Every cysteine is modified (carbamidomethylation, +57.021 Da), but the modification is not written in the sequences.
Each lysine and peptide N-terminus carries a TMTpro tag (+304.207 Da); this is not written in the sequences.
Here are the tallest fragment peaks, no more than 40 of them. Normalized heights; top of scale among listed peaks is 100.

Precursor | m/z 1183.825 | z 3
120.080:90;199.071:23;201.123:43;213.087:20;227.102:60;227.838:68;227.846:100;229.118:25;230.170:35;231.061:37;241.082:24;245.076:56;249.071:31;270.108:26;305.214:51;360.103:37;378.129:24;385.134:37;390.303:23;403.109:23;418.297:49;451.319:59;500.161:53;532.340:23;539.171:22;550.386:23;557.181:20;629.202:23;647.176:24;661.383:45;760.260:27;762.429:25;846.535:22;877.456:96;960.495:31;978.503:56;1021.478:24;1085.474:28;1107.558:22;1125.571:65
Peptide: INETDTFGPGDDDEIQFDDIGDDDEDIDD
Match confidence: 0.90
Not ruled out: nothing close
Mods: only the fixed ones; Chemical formula: C141[13C]7H214N32[15N]2O67; Monoisotopic mass: 3548.4559 Da; Share of listed intensity explained: 55%; Backbone bonds with an ion: 8 of 28; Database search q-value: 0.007; Measured neutral mass: 3548.453 Da; Cleavage: one end was not made by the enzyme; Stretches of unproven order: G8-I27
Peak annotations:
249.071 → y2
418.297 → b1
532.340 → b2
661.383 → b3
762.429 → b4
877.456 → b5
978.503 → b6
1125.571 → b7
231.061 → y2-H2O
960.495 → b6-H2O
1107.558 → b7-H2O
390.303 → a1
270.108 → internal-PGD
360.103 → internal-DDE
378.129 → internal-FDD
385.134 → internal-PGDD
403.109 → internal-GDDD
500.161 → internal-PGDDD
629.202 → internal-PGDDDE
120.080 → imm F
305.214 → tag ion

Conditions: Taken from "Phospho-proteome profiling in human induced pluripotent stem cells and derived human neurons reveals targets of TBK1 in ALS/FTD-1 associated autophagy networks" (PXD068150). organism=Homo sapiens. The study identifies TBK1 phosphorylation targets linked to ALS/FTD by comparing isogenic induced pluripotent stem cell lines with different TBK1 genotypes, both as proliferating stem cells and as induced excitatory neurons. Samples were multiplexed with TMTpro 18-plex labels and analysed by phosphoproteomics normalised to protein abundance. The digest was prepared with trypsin. Which fragmentation method? HCD.